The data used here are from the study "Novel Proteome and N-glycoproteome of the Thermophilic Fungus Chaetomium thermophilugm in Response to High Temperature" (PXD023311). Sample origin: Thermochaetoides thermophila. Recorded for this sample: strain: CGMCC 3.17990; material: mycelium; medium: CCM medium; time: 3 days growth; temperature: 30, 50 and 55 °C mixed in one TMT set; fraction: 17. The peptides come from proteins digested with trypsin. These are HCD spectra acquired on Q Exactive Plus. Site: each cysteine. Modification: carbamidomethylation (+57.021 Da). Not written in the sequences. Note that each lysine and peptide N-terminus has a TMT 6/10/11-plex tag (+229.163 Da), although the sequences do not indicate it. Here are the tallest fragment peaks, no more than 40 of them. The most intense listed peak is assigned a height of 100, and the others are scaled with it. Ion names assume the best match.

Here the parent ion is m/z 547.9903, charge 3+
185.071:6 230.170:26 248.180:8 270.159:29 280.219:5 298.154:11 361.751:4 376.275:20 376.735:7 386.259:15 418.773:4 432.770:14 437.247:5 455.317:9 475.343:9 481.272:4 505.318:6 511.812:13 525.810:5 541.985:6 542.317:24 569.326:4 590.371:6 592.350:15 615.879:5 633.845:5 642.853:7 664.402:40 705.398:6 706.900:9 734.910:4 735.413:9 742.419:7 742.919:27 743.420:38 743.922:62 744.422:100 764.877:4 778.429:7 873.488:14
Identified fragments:
376.275 → y1
505.318 → y2
592.350 → y3
778.429 → y4
432.770 → b3^2+
525.810 → b4^2+
569.326 → b5^2+
633.845 → b6^2+
541.985 → p-H2O^3+
542.317 → p-NH3^3+
230.170 → cleaved tag
Proposed peptide: KYNWSEK
Reliability: 98%
Modifications: only the fixed ones; Calculated monoisotopic mass: 1640.9495 Da; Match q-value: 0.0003; From protein: Ribosomal protein L37 (CTHT_0011850, G0S101); Precursor neutral mass: 1640.949 Da; Stretches of unproven order: K1-N3